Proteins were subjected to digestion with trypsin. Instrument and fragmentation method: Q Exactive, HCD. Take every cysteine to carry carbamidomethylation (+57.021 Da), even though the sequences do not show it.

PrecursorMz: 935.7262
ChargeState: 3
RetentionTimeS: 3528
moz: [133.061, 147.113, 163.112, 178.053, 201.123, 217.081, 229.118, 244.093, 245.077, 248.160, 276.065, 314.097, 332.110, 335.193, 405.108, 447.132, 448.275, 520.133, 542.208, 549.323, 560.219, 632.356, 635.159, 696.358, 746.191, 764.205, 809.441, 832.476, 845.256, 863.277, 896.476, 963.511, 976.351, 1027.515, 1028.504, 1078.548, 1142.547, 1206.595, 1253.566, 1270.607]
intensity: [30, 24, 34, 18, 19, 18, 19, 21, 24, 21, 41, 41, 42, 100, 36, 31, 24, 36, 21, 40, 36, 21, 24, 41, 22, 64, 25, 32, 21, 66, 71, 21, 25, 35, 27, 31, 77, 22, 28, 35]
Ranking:
1. DCEDDEVLDSEDLQDMSLM(+15.99)TLSTK: confident
Chemical formula: C111H181N27O51S3 | Theoretical neutral mass: 2804.1562 Da | Precursor mass error: +0.2 ppm | Intensity explained: 86% | From protein: Protein-arginine deiminase type-4 (PADI4, Q9UM07) | Neutral mass: 2804.157 Da | Peptide ends: one end was not made by the enzyme
Fragment annotation:
147.113: y1
248.160: y2
335.193: y3
448.275: y4
549.323: y5
696.358: y6
809.441: y7
896.476: y8
1027.515: y9
1142.547: y10
1270.607: y11
276.065: b2
405.108: b3
520.133: b4
635.159: b5
764.205: b6
863.277: b7
976.351: b8
832.476: y8-CH4SO
963.511: y9-CH4SO
1078.548: y10-CH4SO
1206.595: y11-CH4SO
1253.566: y11-NH3
746.191: b6-H2O
845.256: b7-H2O
201.123: internal SL
217.081: internal SE
229.118: internal EV
244.093: internal QD
245.077: internal ED
314.097: internal DSE-H2O
332.110: internal DSE
447.132: internal DSED